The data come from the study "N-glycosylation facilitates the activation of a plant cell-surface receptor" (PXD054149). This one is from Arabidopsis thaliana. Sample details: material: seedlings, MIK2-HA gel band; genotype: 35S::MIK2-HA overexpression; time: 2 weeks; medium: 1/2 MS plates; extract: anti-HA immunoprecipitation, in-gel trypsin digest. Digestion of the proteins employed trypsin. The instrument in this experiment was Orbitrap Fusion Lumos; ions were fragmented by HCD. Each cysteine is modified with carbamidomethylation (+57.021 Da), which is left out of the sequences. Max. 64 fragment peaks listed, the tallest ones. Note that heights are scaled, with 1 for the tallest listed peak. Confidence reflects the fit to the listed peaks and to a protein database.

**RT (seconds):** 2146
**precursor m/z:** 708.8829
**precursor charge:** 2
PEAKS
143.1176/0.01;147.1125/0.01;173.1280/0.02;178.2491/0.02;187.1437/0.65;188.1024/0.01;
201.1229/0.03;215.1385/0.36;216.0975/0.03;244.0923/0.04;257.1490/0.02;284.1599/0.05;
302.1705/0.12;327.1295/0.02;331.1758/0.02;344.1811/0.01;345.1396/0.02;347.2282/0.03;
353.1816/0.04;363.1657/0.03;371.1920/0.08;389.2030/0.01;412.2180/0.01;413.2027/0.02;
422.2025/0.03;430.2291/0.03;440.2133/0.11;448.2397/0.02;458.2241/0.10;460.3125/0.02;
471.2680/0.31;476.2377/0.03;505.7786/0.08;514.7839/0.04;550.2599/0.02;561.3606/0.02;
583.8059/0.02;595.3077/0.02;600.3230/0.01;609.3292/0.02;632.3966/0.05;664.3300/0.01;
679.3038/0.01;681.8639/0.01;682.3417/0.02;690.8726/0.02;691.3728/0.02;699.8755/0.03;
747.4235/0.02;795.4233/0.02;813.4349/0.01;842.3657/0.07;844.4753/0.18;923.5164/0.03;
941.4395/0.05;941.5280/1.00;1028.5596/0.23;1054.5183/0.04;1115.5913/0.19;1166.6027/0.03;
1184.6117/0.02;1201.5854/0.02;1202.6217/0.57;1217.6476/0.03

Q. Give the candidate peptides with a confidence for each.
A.
1. TLSSSPPDATLSLK, 99%

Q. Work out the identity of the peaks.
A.
- 941.5280: y9
- 187.1437: a2
- 1202.6217: y12
- 215.1385: b2
- 471.2680: y9^2+
- 1028.5596: y10
- 1115.5913: y11
- 844.4753: y8
- 302.1705: b3
- 458.2241: b5-18
- 505.7786: y10-18^2+
- 371.1920: b4-18
- 284.1599: b3-18
- 632.3966: y6
- 514.7839: y10^2+
- 476.2377: b5
- 923.5164: y9-18
- 699.8755: precursor-18^2+
- 347.2282: y3
- 201.1229: internal LS
- 173.1280: internal LS-28
- 1184.6117: y12-18
- 595.3077: internal PPDATL
- 460.3125: y4
- 561.3606: y5
- 448.2397: a5
- 747.4235: y7
- 147.1125: y1
- 389.2030: b4